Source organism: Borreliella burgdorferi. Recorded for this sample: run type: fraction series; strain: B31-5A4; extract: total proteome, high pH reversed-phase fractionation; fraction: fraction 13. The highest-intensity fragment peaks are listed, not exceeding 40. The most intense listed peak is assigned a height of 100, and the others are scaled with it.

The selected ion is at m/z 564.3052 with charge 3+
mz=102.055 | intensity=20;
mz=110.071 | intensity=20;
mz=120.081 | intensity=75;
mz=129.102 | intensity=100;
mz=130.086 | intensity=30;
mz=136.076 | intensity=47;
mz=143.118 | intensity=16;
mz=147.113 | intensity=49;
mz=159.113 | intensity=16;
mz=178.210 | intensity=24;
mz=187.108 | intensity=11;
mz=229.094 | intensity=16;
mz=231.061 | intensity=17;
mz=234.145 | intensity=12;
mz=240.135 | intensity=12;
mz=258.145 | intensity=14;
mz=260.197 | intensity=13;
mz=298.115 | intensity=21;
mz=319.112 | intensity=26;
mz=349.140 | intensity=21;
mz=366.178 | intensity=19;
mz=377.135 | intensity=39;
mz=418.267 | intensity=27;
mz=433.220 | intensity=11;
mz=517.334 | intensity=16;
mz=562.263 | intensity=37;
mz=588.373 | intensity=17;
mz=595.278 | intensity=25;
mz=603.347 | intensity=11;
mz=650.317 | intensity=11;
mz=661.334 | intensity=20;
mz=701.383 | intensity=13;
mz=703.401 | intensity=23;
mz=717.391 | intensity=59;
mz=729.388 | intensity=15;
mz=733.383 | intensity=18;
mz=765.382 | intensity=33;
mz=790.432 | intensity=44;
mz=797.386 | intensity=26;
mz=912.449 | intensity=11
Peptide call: no confident match
Observed mass: 1689.894 Da